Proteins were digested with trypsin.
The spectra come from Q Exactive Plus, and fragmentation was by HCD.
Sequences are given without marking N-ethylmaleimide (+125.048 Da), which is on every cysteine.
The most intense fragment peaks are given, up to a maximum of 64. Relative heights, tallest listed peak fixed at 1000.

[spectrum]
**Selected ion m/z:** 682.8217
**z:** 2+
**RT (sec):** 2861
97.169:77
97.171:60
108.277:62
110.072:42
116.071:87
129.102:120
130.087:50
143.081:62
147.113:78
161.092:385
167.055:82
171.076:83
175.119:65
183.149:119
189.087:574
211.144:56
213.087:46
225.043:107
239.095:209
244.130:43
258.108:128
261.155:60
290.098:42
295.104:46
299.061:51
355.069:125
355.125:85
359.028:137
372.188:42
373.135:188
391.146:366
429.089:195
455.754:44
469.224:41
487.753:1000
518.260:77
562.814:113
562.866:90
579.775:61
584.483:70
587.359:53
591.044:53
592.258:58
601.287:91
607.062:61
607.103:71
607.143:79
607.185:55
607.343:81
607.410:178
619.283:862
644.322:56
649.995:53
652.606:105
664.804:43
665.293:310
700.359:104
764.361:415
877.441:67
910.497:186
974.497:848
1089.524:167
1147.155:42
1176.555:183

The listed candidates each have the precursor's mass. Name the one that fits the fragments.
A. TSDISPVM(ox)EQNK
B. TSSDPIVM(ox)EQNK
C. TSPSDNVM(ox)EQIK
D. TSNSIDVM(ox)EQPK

TSSDPIVM(ox)EQNK, candidate B.

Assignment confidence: 99%
Fragment annotation:
147.11: y1+
261.16: y2+
518.26: y4+
665.29: y5+
764.36: y6+
877.44: y7+
974.50: y8+
487.75: y8++
1089.52: y9+
1176.56: y10+
189.09: b2+
391.15: b4+
601.29: b6+
129.10: y1-H2O+
130.09: y1-NH3+
244.13: y2-NH3+
372.19: y3-NH3+
700.36: y6-CH4SO+
910.50: y8-CH4SO+
455.75: y8-CH4SO++
579.78: y10-H2O++
171.08: b2-H2O+
258.11: b3-H2O+
373.14: b4-H2O+
161.09: a2+
183.15: int. PI-CO
211.14: int. PI
213.09: int. DP
290.10: int. SSD